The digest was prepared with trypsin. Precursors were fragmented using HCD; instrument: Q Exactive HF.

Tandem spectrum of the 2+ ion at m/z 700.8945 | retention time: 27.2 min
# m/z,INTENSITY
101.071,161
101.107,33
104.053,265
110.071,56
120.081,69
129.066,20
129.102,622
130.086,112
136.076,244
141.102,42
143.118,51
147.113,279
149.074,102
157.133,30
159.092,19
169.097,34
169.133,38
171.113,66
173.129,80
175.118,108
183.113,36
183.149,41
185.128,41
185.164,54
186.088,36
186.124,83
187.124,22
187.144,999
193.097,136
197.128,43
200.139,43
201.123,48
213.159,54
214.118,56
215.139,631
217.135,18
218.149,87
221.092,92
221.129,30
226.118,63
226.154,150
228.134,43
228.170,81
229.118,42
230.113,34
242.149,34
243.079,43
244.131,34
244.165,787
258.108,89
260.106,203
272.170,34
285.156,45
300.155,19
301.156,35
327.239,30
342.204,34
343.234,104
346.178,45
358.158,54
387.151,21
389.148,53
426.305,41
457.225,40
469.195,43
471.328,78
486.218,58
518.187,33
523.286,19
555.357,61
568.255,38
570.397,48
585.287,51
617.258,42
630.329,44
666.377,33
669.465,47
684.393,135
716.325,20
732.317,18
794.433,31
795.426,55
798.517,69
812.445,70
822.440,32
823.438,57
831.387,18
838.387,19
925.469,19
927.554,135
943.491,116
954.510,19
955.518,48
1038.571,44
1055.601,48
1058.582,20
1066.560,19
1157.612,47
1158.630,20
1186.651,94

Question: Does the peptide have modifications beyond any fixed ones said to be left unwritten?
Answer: No.

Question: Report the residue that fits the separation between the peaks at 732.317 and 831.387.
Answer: The match is valine (V): gap 99.070, residue mass 99.068.

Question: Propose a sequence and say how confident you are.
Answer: TLMQEEVVKVPK (confidence 0.99)

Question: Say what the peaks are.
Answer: y1+ 147.113 | y2+ 244.165 | y3+ 343.234 | y4+ 471.328 | y5+ 570.397 | y6+ 669.465 | y7+ 798.517 | y8+ 927.554 | y9+ 1055.601 | y10+ 1186.651 | b2+ 215.139 | b3+ 346.178 | b6+ 732.317 | b7+ 831.387 | b10+ 1157.612 | y1-H2O+ 129.102 | y1-NH3+ 130.086 | y2-H2O+ 226.154 | y9-NH3+ 1038.571 | b2-H2O+ 197.128 | a2+ 187.144 | EV-CO internal 201.123 | VK internal 228.170 | EV internal 229.118 | QE-CO internal 230.113 | QE internal 258.108 | MQ internal 260.106 | VVK internal 327.239 | EEV internal 358.158 | QEE internal 387.151 | MQE internal 389.148 | VVKV internal 426.305 | QEEV internal 486.218 | MQEE internal 518.187 | immonium Q 101.071 | immonium K 101.107 | immonium M 104.053

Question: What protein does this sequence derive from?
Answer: Large ribosomal subunit protein uL6 alpha-beta domain-containing protein (PCOR1329_LOCUS74886, A0ABN9XEK2, Prorocentrum cordatum), residues 3 to 14; it is shared, with other genes numbering 2.

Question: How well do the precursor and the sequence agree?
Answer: Calc. m/z 700.8945, error 0.0 ppm.